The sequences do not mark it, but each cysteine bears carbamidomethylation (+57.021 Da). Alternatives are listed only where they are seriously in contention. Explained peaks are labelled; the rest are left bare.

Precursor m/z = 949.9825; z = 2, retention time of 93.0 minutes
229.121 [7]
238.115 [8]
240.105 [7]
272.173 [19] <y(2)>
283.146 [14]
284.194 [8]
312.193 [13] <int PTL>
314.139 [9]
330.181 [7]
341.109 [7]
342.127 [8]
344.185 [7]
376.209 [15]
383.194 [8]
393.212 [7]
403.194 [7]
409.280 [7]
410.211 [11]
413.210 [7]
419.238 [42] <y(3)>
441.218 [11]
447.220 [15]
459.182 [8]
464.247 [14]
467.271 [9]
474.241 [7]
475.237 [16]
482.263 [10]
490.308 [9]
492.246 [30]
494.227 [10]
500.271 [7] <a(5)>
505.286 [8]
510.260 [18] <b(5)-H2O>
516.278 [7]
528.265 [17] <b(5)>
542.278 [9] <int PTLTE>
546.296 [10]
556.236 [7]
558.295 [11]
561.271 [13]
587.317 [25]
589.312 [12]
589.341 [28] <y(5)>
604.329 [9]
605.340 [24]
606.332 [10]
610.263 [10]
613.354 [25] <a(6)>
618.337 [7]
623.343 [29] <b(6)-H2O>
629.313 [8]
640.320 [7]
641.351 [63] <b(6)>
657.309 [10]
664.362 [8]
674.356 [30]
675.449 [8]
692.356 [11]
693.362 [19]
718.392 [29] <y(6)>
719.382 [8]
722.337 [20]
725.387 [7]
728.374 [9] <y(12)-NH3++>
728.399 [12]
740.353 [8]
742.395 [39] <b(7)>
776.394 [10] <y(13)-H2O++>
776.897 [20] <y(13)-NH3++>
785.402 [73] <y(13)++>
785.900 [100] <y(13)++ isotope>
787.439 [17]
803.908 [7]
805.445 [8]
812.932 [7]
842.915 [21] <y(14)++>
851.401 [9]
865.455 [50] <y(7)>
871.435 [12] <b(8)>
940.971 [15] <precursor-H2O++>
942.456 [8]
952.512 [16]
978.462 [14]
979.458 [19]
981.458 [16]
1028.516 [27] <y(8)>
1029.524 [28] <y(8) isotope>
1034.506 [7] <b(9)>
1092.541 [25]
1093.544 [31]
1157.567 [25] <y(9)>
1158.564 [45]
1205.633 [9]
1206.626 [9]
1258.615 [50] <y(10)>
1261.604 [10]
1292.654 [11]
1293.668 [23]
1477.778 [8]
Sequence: LTDPTLTEYFEGIFPR, 0.50 / LTDPTLTEYFEGLFPR, 0.50
Observed mass: 1897.950 Da
Apparently also in the isolation window: TATFAISILQQLDMESK [z=2] - b(5) 492.246, y(4) 494.227, y(6) 722.337, b(8) 805.445, y(8) 978.462

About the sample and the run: Biological source: Adineta vaga. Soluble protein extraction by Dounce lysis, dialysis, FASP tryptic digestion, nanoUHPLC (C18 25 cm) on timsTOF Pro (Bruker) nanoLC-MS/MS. Experimental condition: material: whole animal soluble protein extract. The protease used was trypsin. Instrument for these spectra: timsTOF Pro.